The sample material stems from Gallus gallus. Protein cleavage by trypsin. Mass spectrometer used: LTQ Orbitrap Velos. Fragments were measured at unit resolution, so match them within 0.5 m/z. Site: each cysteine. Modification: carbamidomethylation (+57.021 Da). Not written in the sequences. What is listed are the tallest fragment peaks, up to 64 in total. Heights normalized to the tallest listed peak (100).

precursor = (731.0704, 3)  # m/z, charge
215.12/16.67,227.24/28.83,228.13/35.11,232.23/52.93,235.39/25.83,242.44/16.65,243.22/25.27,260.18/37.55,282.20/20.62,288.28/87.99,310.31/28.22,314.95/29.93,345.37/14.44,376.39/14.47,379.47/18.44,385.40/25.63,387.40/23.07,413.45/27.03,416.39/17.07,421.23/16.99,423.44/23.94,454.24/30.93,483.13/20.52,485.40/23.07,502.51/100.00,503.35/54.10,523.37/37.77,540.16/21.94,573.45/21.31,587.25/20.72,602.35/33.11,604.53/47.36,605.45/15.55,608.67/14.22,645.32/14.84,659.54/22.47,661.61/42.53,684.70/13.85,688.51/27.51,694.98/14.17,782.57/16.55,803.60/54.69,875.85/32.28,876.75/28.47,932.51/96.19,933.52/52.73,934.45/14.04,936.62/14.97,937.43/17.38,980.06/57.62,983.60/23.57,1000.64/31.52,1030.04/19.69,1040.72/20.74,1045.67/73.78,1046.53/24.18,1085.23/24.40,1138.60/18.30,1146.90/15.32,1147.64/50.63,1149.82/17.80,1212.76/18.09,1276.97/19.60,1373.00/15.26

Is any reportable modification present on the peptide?
No, none to report.

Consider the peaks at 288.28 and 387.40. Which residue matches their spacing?
They sit 99.12 apart, and that matches valine (V) (residue mass 99.07).

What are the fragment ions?
288.28 -> y2 | 387.40 -> y3 | 502.51 -> y4 | 688.51 -> y6 | 803.60 -> y7 | 1045.67 -> y9 | 523.37 -> y9²⁺ | 875.85 -> y15²⁺ | 227.24 -> b2 | 1146.90 -> b10 | 694.98 -> b12²⁺ | 485.40 -> y4-NH3 | 310.31 -> b3-H2O | 423.44 -> b4-H2O | 413.45 -> a4 | 932.51 -> y8 or y16²⁺ | 1046.53 -> y9 M+1

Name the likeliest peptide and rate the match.
LLTLVSTRDFIEDSVDVLR
How sure: 0.99
Runners-up: none

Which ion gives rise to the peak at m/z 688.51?
Ion y6 is the peak at m/z 688.51: the last 6 residues (SVDVLR), charge 1+.

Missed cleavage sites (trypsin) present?
The peptide has 1, after R8.

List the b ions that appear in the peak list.
b2, b10 and b12.

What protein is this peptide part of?
Bromodomain adjacent to zinc finger domain protein 1A (BAZ1A, A0A8V0XR86), residues 625 to 643.